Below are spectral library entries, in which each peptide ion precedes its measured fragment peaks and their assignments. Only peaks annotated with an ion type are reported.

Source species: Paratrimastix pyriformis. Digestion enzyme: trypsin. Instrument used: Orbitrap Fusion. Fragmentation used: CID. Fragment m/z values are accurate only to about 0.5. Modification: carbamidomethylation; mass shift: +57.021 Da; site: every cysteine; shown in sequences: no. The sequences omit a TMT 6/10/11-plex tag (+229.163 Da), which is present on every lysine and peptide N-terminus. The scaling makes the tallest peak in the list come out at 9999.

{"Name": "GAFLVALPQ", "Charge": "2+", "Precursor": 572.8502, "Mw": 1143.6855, "mass": [227.16, 244.08, 357.23, 428.29, 618.39, 717.46, 788.56, 901.69], "RelativeIntensity": [199, 5668, 346, 286, 138, 572, 868, 9999], "label": ["y2-NH3", "y2", "y3", "y4", "b4", "b5", "b6", "b7"]}
Estimated probability: 99%

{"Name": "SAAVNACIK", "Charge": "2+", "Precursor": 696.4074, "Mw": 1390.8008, "mass": [289.27, 317.30, 360.36, 376.36, 388.31, 431.26, 459.25, 489.39, 558.36, 649.36, 672.34, 687.75, 720.40, 743.40, 817.50, 834.46, 903.59, 933.53, 1004.68, 1016.53, 1075.79], "RelativeIntensity": [601, 1990, 888, 5009, 3051, 951, 6142, 2147, 5004, 3352, 3652, 9999, 3252, 2600, 641, 8354, 3318, 4589, 3591, 2386, 2893], "label": ["a1", "b1", "a2", "y1", "b2", "a3", "b3", "y2", "b4", "y3", "b5", "prec-H2O++", "y4", "b6", "y5-NH3", "y5", "b7", "y6", "y7", "b8", "y8"]}
Estimated probability: 99%

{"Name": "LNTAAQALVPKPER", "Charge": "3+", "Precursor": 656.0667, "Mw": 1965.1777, "mass": [315.33, 401.14, 414.88, 428.38, 450.45, 477.74, 534.62, 558.34, 629.33, 630.27, 650.47, 700.28, 701.44, 755.77, 783.80, 812.29, 828.55, 838.43, 855.50, 856.62, 899.64, 900.83, 954.56, 955.57, 1012.66, 1013.67, 1111.70], "RelativeIntensity": [2360, 1041, 2656, 3674, 7578, 1072, 1068, 1231, 3685, 1274, 3118, 2652, 1141, 1394, 2468, 1075, 1025, 1503, 9999, 6739, 3706, 1554, 2028, 1086, 1943, 1224, 1323], "label": ["a1 or b4++", "y3", "b6++", "y5++", "b7++", "y6++", "y7++", "b3", "b4", "b4 M+1", "prec-H2O+++", "b5", "b5 M+1", "y12++", "b11++", "y13++", "b6", "y5-NH3", "y5", "y5 M+1", "b7", "b7 M+1", "y6", "y6 M+1", "b8", "b8 M+1", "b9"]}
Estimated probability: 99%

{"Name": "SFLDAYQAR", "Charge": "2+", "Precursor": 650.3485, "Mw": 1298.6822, "mass": [229.14, 289.18, 317.20, 436.33, 446.25, 464.17, 520.24, 537.20, 549.30, 577.31, 608.24, 609.38, 641.31, 692.34, 723.29, 763.37, 926.52, 983.40, 1054.65], "RelativeIntensity": [193, 243, 644, 208, 211, 727, 161, 176, 242, 814, 9999, 737, 2052, 9120, 736, 1858, 1132, 907, 1121], "label": ["y2-NH3", "a1", "b1", "a2", "b2-H2O", "b2", "y4-NH3", "y4", "a3", "b3", "y5", "y5 M+1", "prec-H2O++", "b4", "y6", "b5", "b6", "y8", "b7"]}
Estimated probability: 99%

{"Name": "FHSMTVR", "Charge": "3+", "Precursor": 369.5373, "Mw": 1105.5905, "mass": [175.17, 257.71, 301.21, 363.59, 375.28, 377.26, 506.23, 514.27, 593.20], "RelativeIntensity": [135, 770, 664, 9999, 518, 203, 404, 443, 468], "label": ["y1", "b2++", "b3++", "prec-H2O+++", "y3", "b1", "y4", "b2", "y5"]}
Estimated probability: 99%